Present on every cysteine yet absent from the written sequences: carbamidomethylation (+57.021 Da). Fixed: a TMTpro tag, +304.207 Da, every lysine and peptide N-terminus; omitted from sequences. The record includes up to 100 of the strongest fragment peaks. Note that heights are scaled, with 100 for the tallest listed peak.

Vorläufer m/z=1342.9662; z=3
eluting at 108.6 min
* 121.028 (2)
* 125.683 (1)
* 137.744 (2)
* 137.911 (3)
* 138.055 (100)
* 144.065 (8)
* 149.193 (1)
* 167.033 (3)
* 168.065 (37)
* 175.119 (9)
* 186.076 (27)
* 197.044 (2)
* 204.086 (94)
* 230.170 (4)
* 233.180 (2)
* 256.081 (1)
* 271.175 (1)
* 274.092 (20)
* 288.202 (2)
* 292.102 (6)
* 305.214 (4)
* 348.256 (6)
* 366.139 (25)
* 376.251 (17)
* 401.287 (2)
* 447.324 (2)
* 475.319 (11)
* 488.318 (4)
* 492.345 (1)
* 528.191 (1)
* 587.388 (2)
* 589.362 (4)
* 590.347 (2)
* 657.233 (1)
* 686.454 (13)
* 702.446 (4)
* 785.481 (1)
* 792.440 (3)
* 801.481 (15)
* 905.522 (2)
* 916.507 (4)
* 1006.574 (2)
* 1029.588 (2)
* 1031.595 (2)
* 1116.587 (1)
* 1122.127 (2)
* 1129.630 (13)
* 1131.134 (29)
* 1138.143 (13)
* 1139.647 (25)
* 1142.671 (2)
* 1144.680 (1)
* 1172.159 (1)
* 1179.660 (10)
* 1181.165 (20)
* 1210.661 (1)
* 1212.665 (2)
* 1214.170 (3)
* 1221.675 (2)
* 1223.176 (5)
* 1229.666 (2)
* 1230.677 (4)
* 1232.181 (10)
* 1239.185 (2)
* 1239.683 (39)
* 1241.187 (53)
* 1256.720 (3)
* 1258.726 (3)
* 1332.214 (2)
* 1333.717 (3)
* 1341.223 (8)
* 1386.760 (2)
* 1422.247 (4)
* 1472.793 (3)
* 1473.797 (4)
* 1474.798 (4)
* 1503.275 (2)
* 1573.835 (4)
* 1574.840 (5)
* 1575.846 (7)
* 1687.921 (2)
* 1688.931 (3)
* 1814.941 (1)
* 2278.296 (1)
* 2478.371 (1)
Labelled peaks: 138.055 (ox HexNAc fragment); 144.065 (ox HexNAc fragment); 168.065 (ox HexNAc-2H2O); 175.119 (y1); 186.076 (ox HexNAc-H2O); 204.086 (ox HexNAc); 271.175 (y2-NH3); 274.092 (ox NeuAc-H2O); 288.202 (y2); 292.102 (ox NeuAc); 305.214 (intact tag); 348.256 (a1); 366.139 (ox HexHexNAc); 376.251 (b1); 401.287 (y3); 447.324 (a2); 475.319 (b2); 488.318 (y4); 528.191 (ox Hex2HexNAc); 587.388 (y5); 589.362 (b3); 657.233 (ox HexHexNAcNeuAc); 686.454 (y6); 702.446 (b4); 785.481 (b5-H2O); 801.481 (y7); 916.507 (y8); 1029.588 (y9); 1116.587 (b8-NH3); 1138.143 (Y0++); 1142.671 (y10); 1229.666 (b9-NH3); 1239.683 (y11-NH3); 1256.720 (y11); 1341.223 (Y2++); 1422.247 (Y3++); 1472.793 (y13); 1473.797 (y13 M+1); 1474.798 (b11); 1503.275 (Y4++); 1573.835 (y14); 1574.840 (y14 M+1); 1575.846 (y14 M+2); 2478.371 (Y1)
Putative peptide: AVN[Glycan:HexNAc4Hex4NeuAc1]ITSENLIDDVVSLIR [good]
PTMs: an N-glycan of composition HexNAc4Hex4NeuAc1 on N3
Calculated mass: 4025.8998 Da
Matched intensity: 70%
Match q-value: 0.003
Taxon: Homo sapiens
Order not fixed by the main ion series: S6-E7

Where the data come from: Biological source: Homo sapiens. Digestion of the proteins employed trypsin. Spectra were acquired by HCD fragmentation; the instrument was Orbitrap Exploris 480.